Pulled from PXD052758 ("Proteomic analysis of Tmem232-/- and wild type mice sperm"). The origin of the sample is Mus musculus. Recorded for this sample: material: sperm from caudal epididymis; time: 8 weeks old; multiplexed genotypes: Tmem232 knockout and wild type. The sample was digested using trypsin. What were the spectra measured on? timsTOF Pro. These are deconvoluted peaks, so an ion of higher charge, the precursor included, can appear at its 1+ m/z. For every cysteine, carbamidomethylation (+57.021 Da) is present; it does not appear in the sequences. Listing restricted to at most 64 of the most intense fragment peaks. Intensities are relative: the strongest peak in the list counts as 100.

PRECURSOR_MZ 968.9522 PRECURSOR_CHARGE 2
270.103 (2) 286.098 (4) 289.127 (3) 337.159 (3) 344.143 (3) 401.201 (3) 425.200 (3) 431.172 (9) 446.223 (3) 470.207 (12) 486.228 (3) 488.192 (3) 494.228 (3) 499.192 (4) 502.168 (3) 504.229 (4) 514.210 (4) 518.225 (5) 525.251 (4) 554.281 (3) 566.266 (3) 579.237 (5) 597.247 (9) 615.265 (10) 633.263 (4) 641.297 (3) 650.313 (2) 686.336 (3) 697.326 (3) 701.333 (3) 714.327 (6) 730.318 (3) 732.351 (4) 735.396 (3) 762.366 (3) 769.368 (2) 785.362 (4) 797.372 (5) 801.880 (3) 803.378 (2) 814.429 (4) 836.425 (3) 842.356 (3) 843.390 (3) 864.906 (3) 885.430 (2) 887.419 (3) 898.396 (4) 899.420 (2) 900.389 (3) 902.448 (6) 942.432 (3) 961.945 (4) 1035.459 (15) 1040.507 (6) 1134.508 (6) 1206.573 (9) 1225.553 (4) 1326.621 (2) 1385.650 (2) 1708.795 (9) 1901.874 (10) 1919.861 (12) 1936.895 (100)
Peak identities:
* 344.143 = b3+
* 431.172 = b4+
* 470.207 = y3+
* 514.210 = b5-H2O+
* 518.225 = y8++
* 566.266 = y4-NH3+
* 615.265 = b6-H2O+
* 633.263 = b6+
* 714.327 = b7-H2O+
* 732.351 = b7+
* 785.362 = b8-H2O+
* 797.372 = y14++
* 803.378 = b8+
* 885.430 = b9-NH3+
* 898.396 = y7+
* 902.448 = b9+
* 1035.459 = y8+
* 1134.508 = y9+
* 1225.553 = b12+
* 1708.795 = y15+
* 1936.895 = precursor+
ID: N[Deamidated]LDSTTVAVHGEEIYCK
Assignment confidence: 0.98
Monoisotopic mass: 1935.8884 Da; Intensity explained: 57%; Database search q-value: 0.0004; Protein's organism: Mus musculus; Neutral mass: 1935.890 Da